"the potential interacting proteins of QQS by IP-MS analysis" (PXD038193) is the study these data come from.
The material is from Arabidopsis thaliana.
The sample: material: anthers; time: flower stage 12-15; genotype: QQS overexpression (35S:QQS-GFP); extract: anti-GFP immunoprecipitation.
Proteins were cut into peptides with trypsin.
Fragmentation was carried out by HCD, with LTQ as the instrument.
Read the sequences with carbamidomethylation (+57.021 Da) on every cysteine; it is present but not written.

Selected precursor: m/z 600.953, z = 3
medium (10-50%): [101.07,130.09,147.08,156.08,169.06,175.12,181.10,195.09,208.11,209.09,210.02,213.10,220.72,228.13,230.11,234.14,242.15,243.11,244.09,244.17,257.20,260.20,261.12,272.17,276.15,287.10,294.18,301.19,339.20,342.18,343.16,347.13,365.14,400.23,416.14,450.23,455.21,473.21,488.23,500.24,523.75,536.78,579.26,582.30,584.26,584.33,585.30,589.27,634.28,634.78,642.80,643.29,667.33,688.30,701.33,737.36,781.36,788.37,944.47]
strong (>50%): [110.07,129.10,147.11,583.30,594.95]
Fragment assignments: y1 +K (147.11) | y2 +S (234.14) | y7 (667.33) | y8 +N (781.36) | y10^2 +HQ (523.75) | y13^2 +VQQ (701.33) | y15^2 +SS (788.37) | y1-18 (129.10) | y1-17 (130.09) | y11-17^2 (579.26) | y12-18^2 (642.80) | y12-17^2 (643.29) | b2-18 (208.11) | b2-17 (209.09) | b7-18 (737.36) | a1 (101.07) | precursor-18^3 (594.95) | imm. H (110.07)
Peptide call: QPSSVQQHQNSTSSASK, probability 90%
Chemical formula: C71H117N25O30
Intensity explained: 36%
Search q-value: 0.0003
Taxon: Arabidopsis thaliana
Measured neutral mass: 1799.837 Da
Residues whose order the peaks leave open: Q1-P2, V5-Q7, H8-Q9, S11-A15